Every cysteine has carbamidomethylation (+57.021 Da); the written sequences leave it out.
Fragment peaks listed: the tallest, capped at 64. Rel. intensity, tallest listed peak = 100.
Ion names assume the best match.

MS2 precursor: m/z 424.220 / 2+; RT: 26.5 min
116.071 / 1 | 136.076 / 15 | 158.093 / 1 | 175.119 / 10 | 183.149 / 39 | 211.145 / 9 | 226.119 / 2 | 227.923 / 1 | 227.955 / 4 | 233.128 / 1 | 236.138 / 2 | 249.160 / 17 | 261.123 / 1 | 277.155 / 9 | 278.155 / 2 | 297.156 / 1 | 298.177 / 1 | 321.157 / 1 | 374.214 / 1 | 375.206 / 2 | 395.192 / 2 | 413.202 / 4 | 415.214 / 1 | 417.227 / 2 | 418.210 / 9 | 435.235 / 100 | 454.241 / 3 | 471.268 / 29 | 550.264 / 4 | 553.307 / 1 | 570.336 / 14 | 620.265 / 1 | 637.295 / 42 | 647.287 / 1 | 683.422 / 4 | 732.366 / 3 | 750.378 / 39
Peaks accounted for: 175.119: y1+ | 435.235: y3+ | 550.264: y4+ | 637.295: y5+ | 750.378: y6+ | 211.145: b2+ | 298.177: b3+ | 413.202: b4+ | 158.093: y1-NH3+ | 321.157: y2-NH3+ | 417.227: y3-H2O+ | 418.210: y3-NH3+ | 620.265: y5-NH3+ | 732.366: y6-H2O+ | 395.192: b4-H2O+ | 183.149: a2+ | 415.214: p-H2O++ | 233.128: internal PY-CO | 261.123: internal PY | 136.076: imm(Y)
Leading candidate: PLSDPYR
ID confidence: 0.99
Molecular formula: C38H58N10O12; Monoisotopic mass: 846.4236 Da; Explained intensity: 75%; Backbone bonds with an ion: 5 of 6; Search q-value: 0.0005; Termini: one end was not made by the enzyme; Residues whose order the peaks leave open: P5-Y6

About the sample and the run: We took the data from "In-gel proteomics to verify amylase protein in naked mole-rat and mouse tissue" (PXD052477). Species listed for the study: Mus musculus and Heterocephalus glaber. Conditions of this sample: extract: in-gel tryptic digest. The digest was prepared with trypsin. Mass spectrometer: Orbitrap Exploris 480. Fragmentation method: HCD.